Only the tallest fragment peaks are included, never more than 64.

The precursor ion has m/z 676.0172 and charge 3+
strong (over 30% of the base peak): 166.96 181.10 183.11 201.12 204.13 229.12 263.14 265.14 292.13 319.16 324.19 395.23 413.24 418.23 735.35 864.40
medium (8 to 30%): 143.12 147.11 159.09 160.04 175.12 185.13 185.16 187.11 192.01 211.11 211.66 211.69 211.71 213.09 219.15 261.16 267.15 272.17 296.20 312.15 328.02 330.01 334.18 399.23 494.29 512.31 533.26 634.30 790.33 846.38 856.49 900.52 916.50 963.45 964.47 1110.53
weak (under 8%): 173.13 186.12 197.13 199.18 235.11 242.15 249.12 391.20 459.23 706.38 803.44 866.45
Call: EVIAVYQLFVETTDVN[Deamidated]GK
Posterior probability: 0.99
Mods: deamidation on N16
Chemical formula: C92H144N20O31
Backbone bonds with an ion: 13 of 17
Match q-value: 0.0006
Protein match: Cadherin-13 (CDH13, P55290)
Measured neutral mass: 2025.030 Da
Residues whose order the peaks leave open: E1-V2, I3-A4, Y6-L8
Interpreted peaks:
mz,ion
147.11,y1
185.13,internal IA
186.12,y2-H2O
187.11,y2-NH3
201.12,a2
204.13,y2
211.11,b2-H2O
229.12,b2
242.15,internal QL
261.16,internal LF
263.14,internal VY
292.13,internal YQ
319.16,y3
324.19,b3-H2O
334.18,internal AVY
391.20,internal VYQ
395.23,b4-H2O
413.24,b4
418.23,y4
494.29,b5-H2O
512.31,b5
533.26,y5
634.30,y6
735.35,y7
846.38,y8-H2O
864.40,y8
916.50,b8
963.45,y9
1110.53,y10

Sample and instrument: The sample was sourced from Homo sapiens. The digest was prepared with trypsin. Tandem mass spectra were obtained on Q Exactive HF by means of HCD fragmentation.